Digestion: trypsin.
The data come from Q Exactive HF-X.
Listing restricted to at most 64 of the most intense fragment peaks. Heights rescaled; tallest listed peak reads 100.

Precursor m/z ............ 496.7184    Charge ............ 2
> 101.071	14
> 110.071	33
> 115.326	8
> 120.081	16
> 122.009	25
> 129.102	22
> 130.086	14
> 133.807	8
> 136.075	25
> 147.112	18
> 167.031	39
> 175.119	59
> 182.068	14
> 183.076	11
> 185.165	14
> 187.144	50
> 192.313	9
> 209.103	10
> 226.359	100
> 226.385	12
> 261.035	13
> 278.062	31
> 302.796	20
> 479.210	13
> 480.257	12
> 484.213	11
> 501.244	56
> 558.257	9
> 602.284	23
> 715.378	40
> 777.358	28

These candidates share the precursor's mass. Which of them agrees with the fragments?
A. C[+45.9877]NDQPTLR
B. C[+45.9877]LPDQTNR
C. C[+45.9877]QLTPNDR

C[+45.9877]QLTPNDR, labeled C.

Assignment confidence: high, 99%
Peak assignments: {"Imm-Q": 101.071, "a1": 122.009, "y1": 175.119, "b2-NH3": 261.035, "b2": 278.062, "y4-NH3": 484.213, "y4": 501.244, "y5": 602.284, "y6": 715.378}